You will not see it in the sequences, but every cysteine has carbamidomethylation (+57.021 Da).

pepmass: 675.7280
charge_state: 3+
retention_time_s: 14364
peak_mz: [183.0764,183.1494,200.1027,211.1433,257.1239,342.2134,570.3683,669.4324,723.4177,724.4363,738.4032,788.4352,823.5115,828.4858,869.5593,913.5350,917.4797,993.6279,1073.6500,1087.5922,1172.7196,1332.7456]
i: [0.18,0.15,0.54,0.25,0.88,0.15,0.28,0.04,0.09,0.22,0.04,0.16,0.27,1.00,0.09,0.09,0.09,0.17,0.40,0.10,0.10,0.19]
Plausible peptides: {"AQGLPLLCVGFSLVGPLRK": "confident, 99%"}
Modifications: only the fixed ones
Formula: C93H157N25O23S
Precursor mass error: +0.8 ppm
Explained intensity: 78%
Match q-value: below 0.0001
Protein: Uncharacterized protein (PP_1795, Q88LY1)
Taxon: Pseudomonas putida
Order taken from the database: A1-Q2, P5-L6, G10-F11, S12-L13, G15-K19
Explained peaks: 828.4858: y15++, 257.1239: b3, 200.1027: b2, 1073.6500: y10, 570.3683: y5, 211.1433: internal-LP, 1332.7456: y12, 183.0764: b2-NH3, 183.1494: internal-LP-CO, 1172.7196: y11, 723.4177: y13++, 869.5593: y8, 913.5350: y17++, 669.4324: y6

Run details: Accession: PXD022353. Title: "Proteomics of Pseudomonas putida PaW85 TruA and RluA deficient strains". In terms of species, the sample is from Pseudomonas putida KT2440. Proteins were proteolysed with trypsin. These spectra were measured on LTQ Orbitrap XL.